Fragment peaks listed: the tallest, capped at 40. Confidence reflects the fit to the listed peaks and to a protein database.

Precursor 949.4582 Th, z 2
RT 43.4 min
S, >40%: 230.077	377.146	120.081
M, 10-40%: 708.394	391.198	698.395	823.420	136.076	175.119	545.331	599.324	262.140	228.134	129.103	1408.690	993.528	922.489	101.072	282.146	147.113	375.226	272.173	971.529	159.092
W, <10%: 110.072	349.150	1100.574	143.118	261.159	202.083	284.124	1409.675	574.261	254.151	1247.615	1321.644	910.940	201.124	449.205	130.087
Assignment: DNFLSAEQAVDYGLIDK, 99%
Mass error: -4.6 ppm; Explained intensity: 66%; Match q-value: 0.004; Source protein: ATP-dependent Clp protease proteolytic subunit (clpP, A0A177MXQ7); Location: 178-194; Precursor neutral mass: 1896.902 Da
Peak annotations: y1 at 147.113, y2 at 262.140, y3 at 375.226, y5 at 545.331, y6 at 708.394, y7 at 823.420, y8 at 922.489, y9 at 993.528, y13 at 1408.690, b2 at 230.077, b3 at 377.146, y1-H2O at 129.103, y1-NH3 at 130.087, a2 at 202.083, a3 at 349.150, int(LS) at 201.124, int(FL) at 261.159, int(AVDY) at 449.205, immonium Q at 101.072, immonium F at 120.081, immonium Y at 136.076

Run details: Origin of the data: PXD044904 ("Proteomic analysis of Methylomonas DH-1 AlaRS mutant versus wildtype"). Sample organism: Methylomonas sp. The study asks why a single-point mutation (L219M) in alanyl-tRNA synthetase raises lactate tolerance in the methanotroph Methylomonas sp. DH-1. Whole-cell proteomes of strains carrying wild-type AlaRS or AlaRS L219M were compared under normal growth and lactate stress. Sample details: strain: DH-1; material: cells; medium: nitrate mineral salts medium with 20% methane. Proteins were subjected to digestion with trypsin. Measured on Q Exactive Plus (HCD).